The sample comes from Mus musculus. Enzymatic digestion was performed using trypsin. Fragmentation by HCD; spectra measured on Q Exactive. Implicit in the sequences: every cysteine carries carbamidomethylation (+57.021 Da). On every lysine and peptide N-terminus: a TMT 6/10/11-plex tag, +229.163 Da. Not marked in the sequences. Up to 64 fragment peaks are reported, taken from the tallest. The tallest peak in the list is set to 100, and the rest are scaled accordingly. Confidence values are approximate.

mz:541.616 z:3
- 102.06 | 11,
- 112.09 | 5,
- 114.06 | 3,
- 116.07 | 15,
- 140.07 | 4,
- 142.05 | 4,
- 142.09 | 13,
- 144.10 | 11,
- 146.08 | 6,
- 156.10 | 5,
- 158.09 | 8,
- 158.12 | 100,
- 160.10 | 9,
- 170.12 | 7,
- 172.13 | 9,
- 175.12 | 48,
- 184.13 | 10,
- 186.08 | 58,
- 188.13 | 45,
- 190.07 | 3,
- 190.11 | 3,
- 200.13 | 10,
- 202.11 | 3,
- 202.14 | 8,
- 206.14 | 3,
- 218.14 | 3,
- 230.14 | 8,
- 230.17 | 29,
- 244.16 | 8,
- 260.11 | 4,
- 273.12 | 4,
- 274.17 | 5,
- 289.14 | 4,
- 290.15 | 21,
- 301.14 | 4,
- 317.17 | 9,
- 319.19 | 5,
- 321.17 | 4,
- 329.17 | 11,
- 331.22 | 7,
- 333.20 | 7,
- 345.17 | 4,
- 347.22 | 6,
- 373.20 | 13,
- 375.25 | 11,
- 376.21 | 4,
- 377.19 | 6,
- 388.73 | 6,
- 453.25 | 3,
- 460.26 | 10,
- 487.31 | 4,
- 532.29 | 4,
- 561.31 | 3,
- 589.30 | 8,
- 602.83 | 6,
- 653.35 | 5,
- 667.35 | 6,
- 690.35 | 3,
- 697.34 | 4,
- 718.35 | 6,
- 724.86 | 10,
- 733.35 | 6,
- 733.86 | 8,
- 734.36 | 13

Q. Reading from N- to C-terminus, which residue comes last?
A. That is arginine (R).

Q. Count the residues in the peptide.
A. 9 amino acid residues.

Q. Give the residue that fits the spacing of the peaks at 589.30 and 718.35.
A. The gap equals 129.05 and corresponds to glutamate (E), which has a residue mass of 129.04.

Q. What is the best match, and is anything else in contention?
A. TEEEEKEDR (0.99)

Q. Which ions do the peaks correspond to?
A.
175.12  y1
290.15  y2
388.73  y4^2+
453.25  y5^2+
331.22  b1
460.26  b2
589.30  b3
718.35  b4
602.83  b6^2+
667.35  b7^2+
724.86  b8^2+
158.09  y1-NH3
273.12  y2-NH3
561.31  a3
690.35  a4
102.06  Imm-E
112.09  Imm-R-NH3
230.17  intact tag